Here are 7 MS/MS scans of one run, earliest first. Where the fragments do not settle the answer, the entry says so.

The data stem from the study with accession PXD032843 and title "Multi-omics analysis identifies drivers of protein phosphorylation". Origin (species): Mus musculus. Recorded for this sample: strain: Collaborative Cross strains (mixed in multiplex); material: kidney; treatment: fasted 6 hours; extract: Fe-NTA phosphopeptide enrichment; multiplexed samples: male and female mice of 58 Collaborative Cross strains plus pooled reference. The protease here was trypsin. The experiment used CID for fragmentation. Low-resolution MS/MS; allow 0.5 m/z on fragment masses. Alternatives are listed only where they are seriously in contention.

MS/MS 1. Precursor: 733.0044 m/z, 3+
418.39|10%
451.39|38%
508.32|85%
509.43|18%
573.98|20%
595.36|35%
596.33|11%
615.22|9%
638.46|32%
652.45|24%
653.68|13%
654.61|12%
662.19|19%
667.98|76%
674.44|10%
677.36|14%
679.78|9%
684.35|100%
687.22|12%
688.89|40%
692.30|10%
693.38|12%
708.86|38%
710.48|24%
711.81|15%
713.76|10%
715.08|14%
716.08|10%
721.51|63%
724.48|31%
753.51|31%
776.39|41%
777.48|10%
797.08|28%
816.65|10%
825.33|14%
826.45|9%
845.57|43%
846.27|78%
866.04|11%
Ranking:
1) (+304.21)-DSEGTVS(+79.97)FLS(+79.97)DSGK(+304.21), tentative, 40%
2) (+304.21)-DS(+79.97)EGTVS(+79.97)FLSDSGK(+304.21), speculative, 25%
3) (+304.21)-DSEGT(+79.97)VS(+79.97)FLSDSGK(+304.21), speculative, 10%
4) (+304.21)-DS(+79.97)EGTVSFLS(+79.97)DSGK(+304.21), speculative, 10%
5) something unlisted, speculative, 15%
Positional isomers that this scan does not fully resolve.
Explained peaks, assuming the first:
508.32,y2
846.27,y12++
845.57,b12++
451.39,y1
595.36,y3
710.48,y4
509.43,y2 isotope
596.33,y3 isotope

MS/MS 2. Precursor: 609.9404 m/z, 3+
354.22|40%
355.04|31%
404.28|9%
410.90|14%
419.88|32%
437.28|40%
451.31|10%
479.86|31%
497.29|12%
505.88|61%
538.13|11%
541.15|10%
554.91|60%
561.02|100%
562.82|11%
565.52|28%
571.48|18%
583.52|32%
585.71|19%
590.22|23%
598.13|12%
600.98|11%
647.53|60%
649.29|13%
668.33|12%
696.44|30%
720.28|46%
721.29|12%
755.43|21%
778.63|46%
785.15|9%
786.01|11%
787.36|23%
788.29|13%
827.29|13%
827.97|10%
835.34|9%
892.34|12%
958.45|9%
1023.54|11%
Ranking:
1) (+304.21)-RYT(+79.97)MGDAPDFDR, firm, 99%
Formula: C69[13C]7H116N19[15N]2O27PS
Explained peaks:
505.88,b6-H3PO4++
554.91,b6++
647.53,b9-H3PO4++
720.28,y6
778.63,b11-H3PO4++
354.22,b3-H3PO4++
437.28,y3
419.88,b4-H3PO4++
696.44,b9++
787.36,b3-H2O
590.22,b7++ or b8-H3PO4++
788.29,b3-H2O isotope
827.29,b11++
649.29,y5
892.34,y8
721.29,y6 isotope
497.29,b5++
1023.54,y9
835.34,y7

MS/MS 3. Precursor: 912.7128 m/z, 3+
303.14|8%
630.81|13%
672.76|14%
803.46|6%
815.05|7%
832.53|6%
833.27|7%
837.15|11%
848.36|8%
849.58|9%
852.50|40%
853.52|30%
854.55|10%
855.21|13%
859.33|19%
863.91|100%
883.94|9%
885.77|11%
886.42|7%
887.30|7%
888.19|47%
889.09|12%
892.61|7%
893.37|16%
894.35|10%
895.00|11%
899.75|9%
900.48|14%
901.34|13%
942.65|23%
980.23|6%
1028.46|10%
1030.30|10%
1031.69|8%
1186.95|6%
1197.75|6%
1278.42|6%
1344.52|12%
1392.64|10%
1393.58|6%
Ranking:
1) (+304.21)-VS(+79.97)VC(+57.02)AETFNPDEEEEDNDPR, good, 85%
2) something unlisted, speculative, 15%
Formula: C103[13C]7H168N27[15N]2O48PS
Explained peaks:
672.76,y11++
1344.52,y11
1392.64,b9
1030.30,b6
1393.58,b9 isotope
1278.42,b8

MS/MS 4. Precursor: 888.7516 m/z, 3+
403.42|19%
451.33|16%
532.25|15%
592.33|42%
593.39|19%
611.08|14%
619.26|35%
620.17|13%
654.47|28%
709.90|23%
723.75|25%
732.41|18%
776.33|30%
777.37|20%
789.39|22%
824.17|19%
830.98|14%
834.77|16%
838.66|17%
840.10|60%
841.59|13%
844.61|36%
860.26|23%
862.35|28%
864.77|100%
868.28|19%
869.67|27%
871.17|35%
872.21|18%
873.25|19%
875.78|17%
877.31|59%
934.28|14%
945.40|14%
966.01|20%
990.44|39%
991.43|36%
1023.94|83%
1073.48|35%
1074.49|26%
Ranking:
1) (+304.21)-SAEPSPTVM(+15.99)SSS(+79.97)LGSNLSELDR, tentative, 40%
2) (+304.21)-SAEPSPTVM(+15.99)SS(+79.97)SLGSNLSELDR, speculative, 25%
3) (+304.21)-SAEPSPTVM(+15.99)S(+79.97)SSLGSNLSELDR, speculative, 15%
4) (+304.21)-SAEPSPTVM(+15.99)SSSLGS(+79.97)NLSELDR, speculative, 5%
5) something unlisted, speculative, 15%
Positional isomers that this scan does not fully resolve.
Explained peaks, assuming the first:
1023.94,b17++
592.33,b3
990.44,y9
619.26,y5
1073.48,b8
776.33,b5
654.47,b10++
1074.49,b8 isotope
789.39,b13-H3PO4++
593.39,b3 isotope
732.41,y6 or b12-H3PO4++
532.25,y4
945.40,y17++
620.17,y5 isotope

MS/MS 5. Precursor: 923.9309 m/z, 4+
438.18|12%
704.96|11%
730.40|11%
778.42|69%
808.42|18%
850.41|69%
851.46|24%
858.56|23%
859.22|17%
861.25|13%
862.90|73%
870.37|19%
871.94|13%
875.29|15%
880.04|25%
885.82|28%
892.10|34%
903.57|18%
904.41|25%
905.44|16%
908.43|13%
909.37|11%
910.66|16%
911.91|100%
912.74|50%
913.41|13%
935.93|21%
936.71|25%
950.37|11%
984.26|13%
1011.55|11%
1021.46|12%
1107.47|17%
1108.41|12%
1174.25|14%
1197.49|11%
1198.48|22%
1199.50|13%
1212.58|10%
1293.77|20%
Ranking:
1) (+304.21)-LRS(+79.97)YEDM(+15.99)IGEEVPPDQYYWAPLAQHER, tentative, 55%
2) (+304.21)-LRSY(+79.97)EDM(+15.99)IGEEVPPDQYYWAPLAQHER, speculative, 5%
3) something unlisted, tentative, 40%
Positional isomers that this scan does not fully resolve.
Explained peaks, assuming the first:
911.91,b12++ or b13-H3PO4++
850.41,y7
904.41,b4
851.46,y7 isotope
935.93,y15++
1293.77,b18++
1107.47,y9
905.44,b4 isotope
1108.41,y9 isotope
1197.49,b7-H3PO4
704.96,b8++

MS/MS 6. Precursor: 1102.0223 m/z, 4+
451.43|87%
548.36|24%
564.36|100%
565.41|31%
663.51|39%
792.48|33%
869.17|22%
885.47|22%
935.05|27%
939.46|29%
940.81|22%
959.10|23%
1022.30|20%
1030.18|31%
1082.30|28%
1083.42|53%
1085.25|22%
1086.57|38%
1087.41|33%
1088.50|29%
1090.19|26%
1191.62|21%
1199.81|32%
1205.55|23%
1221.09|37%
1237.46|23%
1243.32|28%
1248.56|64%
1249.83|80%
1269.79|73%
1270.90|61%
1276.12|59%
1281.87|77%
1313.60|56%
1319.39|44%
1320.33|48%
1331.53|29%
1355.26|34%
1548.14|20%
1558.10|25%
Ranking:
1) (+304.21)-YGSLNS(+79.97)LESTSSSGIGSYSTQM(+15.99)SGTDNPEQFEVLK(+304.21), speculative, 15%
2) (+304.21)-YGS(+79.97)LNSLESTSSSGIGSYSTQM(+15.99)SGTDNPEQFEVLK(+304.21), speculative, 15%
3) (+304.21)-YGSLNSLESTS(+79.97)SSGIGSYSTQM(+15.99)SGTDNPEQFEVLK(+304.21), speculative, 10%
4) (+304.21)-YGSLNSLES(+79.97)TSSSGIGSYSTQM(+15.99)SGTDNPEQFEVLK(+304.21), speculative, 10%
5) something unlisted, tentative, 50%
Positional isomers that this scan does not fully resolve.
Explained peaks, assuming the first:
564.36,y2
451.43,y1
1269.79,y20++
1248.56,b8
1319.39,b22++
663.51,y3
792.48,y4
565.41,y2 isotope
939.46,y5
1082.30,b19-H3PO4++
885.47,b15-H3PO4++
1022.30,y15++
1548.14,b27-H2O++ or b27-NH3++

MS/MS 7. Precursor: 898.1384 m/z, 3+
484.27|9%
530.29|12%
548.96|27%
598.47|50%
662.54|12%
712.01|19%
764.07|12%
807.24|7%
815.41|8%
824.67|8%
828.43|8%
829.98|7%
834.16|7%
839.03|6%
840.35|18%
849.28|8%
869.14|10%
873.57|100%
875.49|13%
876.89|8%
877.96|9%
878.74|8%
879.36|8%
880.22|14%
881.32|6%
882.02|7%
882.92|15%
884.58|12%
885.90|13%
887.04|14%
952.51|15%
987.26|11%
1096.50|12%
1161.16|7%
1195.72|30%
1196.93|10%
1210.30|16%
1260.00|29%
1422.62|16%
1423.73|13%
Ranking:
1) (+304.21)-GPAPLNLEVPAYEFTSDDVVVVG, tentative, 60%
2) something unlisted, tentative, 40%
Explained peaks:
598.47,b9++
1195.72,b9
1260.00,b21++
548.96,b8++
1210.30,b20++
952.51,b15++
530.29,b3
1096.50,b8
764.07,b12++
987.26,b16-H2O++
484.27,b7++
828.43,b13++